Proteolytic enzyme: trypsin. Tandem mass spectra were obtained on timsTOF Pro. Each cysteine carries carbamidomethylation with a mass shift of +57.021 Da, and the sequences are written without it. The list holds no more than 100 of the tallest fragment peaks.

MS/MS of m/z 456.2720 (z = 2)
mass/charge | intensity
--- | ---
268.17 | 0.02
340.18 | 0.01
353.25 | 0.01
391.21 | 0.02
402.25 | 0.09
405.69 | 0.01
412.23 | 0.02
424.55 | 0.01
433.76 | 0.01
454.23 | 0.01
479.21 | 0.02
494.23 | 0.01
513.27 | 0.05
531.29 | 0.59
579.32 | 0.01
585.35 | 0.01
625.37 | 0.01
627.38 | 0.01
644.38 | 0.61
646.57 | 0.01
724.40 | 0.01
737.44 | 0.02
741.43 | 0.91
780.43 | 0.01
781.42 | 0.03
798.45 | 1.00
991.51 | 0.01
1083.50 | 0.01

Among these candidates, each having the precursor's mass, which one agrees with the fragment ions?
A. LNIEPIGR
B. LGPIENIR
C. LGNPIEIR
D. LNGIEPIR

B fits best.

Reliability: 99%
Annotation: y3 402.25; y4 531.29; y5 644.38; y6 741.43; y7 798.45; b3 268.17; y6-NH3 724.40; y7-NH3 781.42; y7-NH3(2+) 391.21; PIEN internal 454.23